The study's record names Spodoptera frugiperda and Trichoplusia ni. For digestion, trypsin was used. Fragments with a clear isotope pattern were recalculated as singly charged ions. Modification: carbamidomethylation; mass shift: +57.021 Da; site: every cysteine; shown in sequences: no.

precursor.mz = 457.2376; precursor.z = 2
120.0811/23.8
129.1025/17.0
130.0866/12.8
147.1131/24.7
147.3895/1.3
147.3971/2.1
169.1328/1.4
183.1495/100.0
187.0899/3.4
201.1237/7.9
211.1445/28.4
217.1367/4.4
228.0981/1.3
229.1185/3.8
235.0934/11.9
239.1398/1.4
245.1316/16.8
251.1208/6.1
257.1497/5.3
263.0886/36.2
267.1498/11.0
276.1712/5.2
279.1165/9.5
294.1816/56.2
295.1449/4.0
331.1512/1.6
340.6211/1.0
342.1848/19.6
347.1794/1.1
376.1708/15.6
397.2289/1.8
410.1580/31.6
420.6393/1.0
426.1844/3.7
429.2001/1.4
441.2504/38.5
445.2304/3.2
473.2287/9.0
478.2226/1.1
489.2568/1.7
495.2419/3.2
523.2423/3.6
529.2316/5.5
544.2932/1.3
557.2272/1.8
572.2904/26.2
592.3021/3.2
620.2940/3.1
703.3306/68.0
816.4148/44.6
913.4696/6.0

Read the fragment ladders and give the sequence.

Neutral mass 912.461 Da (precursor m/z 457.2376, 2+).

y ladder, read from the C-terminal end, beginning with water plus a proton (19.018):
y1 147.1131: +128.0953 = K
y2 294.1816: +147.0685 = F
y3 441.2504: +147.0688 = F
y4 572.2904: +131.0400 = M
y5 703.3306: +131.0402 = M
y6 816.4148: +113.0842 = L/I
From the last y ion up to MH+: 97.05 = P

Series: b; read from: N-terminus; start: a proton (1.007):
b2 211.1445: +210.1372 = a gap that fits L/I + P (order open)
b3 342.1848: +131.0403 = M
b4 473.2287: +131.0439 = M
b5 620.2940: +147.0653 = F
Mass difference, last b ion to MH+ minus H2O: 275.16 = a gap that fits F + K (order open)

The peptide in the match is PIMMFFK, at 912.460 Da by calculation. Telling L from I takes more than these masses.

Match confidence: very high, 99%
Matched peaks:
imm F: 120.0811
y1-H2O: 129.1025
y1-NH3: 130.0866
y1: 147.1131
a2: 183.1495
b2: 211.1445
internal-IM-CO: 217.1367
internal-MM-CO: 235.0934
internal-IM: 245.1316
internal-MF-CO: 251.1208
internal-MM: 263.0886
internal-FF-CO: 267.1498
y2-H2O: 276.1712
internal-MF: 279.1165
y2: 294.1816
internal-FF: 295.1449
b3: 342.1848
internal-IMM: 376.1708
internal-MMF: 410.1580
internal-MFF: 426.1844
y3: 441.2504
a4: 445.2304
b4: 473.2287
internal-IMMF: 523.2423
internal-MMFF: 557.2272
y4: 572.2904
a5: 592.3021
b5: 620.2940
y5: 703.3306
y6: 816.4148
p: 913.4696